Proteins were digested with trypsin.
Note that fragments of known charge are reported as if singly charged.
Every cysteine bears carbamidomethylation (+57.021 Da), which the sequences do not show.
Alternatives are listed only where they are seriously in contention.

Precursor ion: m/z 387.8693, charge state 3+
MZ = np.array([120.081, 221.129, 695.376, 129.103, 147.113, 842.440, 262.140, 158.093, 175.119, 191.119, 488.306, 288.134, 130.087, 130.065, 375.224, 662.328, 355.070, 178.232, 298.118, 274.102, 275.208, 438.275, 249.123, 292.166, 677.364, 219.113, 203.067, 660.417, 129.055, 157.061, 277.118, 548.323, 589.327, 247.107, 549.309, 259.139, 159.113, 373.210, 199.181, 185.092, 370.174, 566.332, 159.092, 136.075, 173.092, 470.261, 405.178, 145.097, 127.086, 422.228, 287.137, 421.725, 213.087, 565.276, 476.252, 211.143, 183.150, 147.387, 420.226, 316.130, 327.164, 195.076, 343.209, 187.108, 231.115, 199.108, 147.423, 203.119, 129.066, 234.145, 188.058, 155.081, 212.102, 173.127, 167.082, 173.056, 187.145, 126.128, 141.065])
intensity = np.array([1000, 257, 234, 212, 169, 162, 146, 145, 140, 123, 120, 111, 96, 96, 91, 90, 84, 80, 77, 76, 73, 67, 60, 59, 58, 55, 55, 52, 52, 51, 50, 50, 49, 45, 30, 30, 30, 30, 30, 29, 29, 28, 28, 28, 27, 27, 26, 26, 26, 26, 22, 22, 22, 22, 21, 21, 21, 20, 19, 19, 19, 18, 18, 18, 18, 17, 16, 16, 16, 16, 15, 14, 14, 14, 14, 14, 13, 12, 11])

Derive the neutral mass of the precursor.
By the relation M = (m/z − 1.00728) × 3, M is 1160.586 Da.

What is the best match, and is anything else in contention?
  FATFEQYKK, secure, 99%

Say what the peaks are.
y1 147.113, y2 275.208, y3 438.275, y4 566.332, y5 695.376, y6 842.440, y6^2 421.725, b2 219.113, y1-H2O 129.103, y1-NH3 130.087, y4-H2O 548.323, y4-NH3 549.309, y5-H2O 677.364, a2 191.119, a3 292.166, internal AT-CO 145.097, internal AT-H2O 155.081, internal AT 173.092, internal TF-CO 221.129, internal TF-H2O 231.115, internal TF 249.123, internal FE 277.118, internal FEQ 405.178, internal QYK 420.226, F immonium 120.081, Y immonium 136.075

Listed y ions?
y1, y2, y3, y4, y5 and y6.

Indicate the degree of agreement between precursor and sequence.
From the calculated m/z, 387.8695, an error of -0.5 ppm follows.

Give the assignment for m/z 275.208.
m/z 275.208 corresponds to y2, i.e. the last 2 residues (KK), charge 1+.

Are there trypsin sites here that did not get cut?
1: after K8.